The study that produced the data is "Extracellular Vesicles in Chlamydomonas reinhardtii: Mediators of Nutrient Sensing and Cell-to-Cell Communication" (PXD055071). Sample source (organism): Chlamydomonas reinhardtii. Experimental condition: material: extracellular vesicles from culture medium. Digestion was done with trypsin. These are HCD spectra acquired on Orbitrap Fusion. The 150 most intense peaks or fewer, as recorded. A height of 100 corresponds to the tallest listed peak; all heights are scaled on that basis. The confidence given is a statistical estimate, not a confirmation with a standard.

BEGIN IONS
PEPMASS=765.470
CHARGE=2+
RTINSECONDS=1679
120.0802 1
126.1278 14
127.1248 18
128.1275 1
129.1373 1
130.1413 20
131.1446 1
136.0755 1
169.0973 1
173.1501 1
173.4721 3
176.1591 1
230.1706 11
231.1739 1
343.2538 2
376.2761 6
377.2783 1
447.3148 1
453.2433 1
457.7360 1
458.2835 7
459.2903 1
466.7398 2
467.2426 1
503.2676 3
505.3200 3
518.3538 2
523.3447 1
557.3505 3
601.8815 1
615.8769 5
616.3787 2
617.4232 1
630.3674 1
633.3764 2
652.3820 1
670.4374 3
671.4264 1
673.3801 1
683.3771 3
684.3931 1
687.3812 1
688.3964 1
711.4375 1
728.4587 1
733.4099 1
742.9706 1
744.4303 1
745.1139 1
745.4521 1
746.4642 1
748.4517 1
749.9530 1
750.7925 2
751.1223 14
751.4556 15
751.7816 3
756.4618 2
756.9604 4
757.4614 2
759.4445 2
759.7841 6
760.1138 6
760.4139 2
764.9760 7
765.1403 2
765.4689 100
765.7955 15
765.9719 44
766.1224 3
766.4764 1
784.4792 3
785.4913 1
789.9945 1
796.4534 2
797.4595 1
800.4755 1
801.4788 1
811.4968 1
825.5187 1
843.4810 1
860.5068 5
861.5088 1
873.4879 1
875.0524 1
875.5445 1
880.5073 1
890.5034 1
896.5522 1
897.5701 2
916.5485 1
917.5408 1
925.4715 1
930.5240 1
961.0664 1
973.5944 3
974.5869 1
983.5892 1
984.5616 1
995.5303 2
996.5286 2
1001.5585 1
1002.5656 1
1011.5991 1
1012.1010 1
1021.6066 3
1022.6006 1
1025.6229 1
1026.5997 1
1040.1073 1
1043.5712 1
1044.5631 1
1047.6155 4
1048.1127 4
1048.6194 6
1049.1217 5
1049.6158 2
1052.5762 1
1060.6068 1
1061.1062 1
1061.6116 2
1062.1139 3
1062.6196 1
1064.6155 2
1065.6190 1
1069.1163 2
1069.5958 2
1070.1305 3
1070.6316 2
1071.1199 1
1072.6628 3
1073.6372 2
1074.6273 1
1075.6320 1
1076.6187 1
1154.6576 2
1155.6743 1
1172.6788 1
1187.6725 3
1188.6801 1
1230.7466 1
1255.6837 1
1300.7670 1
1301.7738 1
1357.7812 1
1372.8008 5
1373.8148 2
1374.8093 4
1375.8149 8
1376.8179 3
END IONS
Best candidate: (tmt)-LDVINLQEK(tmt)
P(correct): 99%
Mods: a TMT 6/10/11-plex tag on the N-terminus and a TMT 6/10/11-plex tag on K9
Formula: C63[13C]8H122N14[15N]2O20
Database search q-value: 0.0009
Stretches of unproven order: none
Peaks accounted for: 126.1278 [reporter ion], 127.1248 [reporter ion], 128.1275 [reporter ion], 129.1373 [reporter ion], 130.1413 [reporter ion], 131.1446 [reporter ion], 230.1706 [intact tag], 231.1739 [intact tag isotope], 343.2538 [b1], 376.2761 [y1], 377.2783 [y1 isotope], 458.2835 [b2], 459.2903 [b2 isotope], 505.3200 [y2], 557.3505 [b3], 633.3764 [y3], 670.4374 [b4], 728.4587 [y4-H2O], 746.4642 [y4], 756.4618 [precursor-H2O²⁺], 756.9604 [precursor-NH3²⁺], 757.4614 [precursor-NH3²⁺ isotope], 765.4689 [precursor²⁺], 765.9719 [precursor²⁺ isotope], 766.4764 [precursor²⁺ 2nd isotope], 784.4792 [b5], 843.4810 [y5-NH3], 860.5068 [y5], 861.5088 [y5 isotope], 897.5701 [b6], 973.5944 [y6], 1025.6229 [b7], 1072.6628 [y7], 1154.6576 [b8], 1187.6725 [y8], 1188.6801 [y8 isotope]